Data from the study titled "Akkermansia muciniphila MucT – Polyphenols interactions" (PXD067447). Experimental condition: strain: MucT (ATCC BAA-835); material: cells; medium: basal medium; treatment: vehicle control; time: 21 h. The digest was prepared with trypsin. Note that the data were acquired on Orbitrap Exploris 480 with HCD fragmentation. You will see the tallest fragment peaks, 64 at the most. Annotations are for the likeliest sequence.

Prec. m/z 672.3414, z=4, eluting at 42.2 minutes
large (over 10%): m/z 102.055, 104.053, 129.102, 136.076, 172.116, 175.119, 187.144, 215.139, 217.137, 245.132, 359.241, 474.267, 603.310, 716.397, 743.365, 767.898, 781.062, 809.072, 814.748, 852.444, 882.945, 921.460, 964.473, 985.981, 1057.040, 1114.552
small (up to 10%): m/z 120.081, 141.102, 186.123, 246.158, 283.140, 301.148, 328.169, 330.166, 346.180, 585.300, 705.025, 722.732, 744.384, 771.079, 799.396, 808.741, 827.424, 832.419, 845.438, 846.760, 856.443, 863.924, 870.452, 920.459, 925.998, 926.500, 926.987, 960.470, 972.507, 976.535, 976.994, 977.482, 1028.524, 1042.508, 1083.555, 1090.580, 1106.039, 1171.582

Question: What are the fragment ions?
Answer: 175.119 -> y1 +R | 246.158 -> y2 +A | 359.241 -> y3 +L | 474.267 -> y4 +D | 603.310 -> y5 +E | 716.397 -> y6 +L | 845.438 -> y7 +E | 960.470 -> y8 +D | 767.898 -> y13^2 | 832.419 -> y14^2 +E | 882.945 -> y15^2 +T | 964.473 -> y16^2 +Y | 1028.524 -> y17^2 +K | 1057.040 -> y18^2 +G | 705.025 -> y18^3 | 1114.552 -> y19^2 +D | 743.365 -> y19^3 | 781.062 -> y20^3 +I | 814.748 -> y21^3 +T | 852.444 -> y22^3 +I | 245.132 -> b2 +MI | 346.180 -> b3 +T | 921.460 -> b16^2 | 985.981 -> b17^2 +E | 585.300 -> y5-H2O | 827.424 -> y7-H2O | 1106.039 -> y19-NH3^2 | 328.169 -> b3-H2O | 217.137 -> a2 | 186.123 -> int GK | 187.144 -> int IT-CO | 215.139 -> int IT | 330.166 -> int TID | 102.055 -> immonium E | 104.053 -> immonium M | 120.081 -> immonium F | 136.076 -> immonium Y

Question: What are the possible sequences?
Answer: {"MITIDGKYTEARVFTDELEDLAR": "near certain"}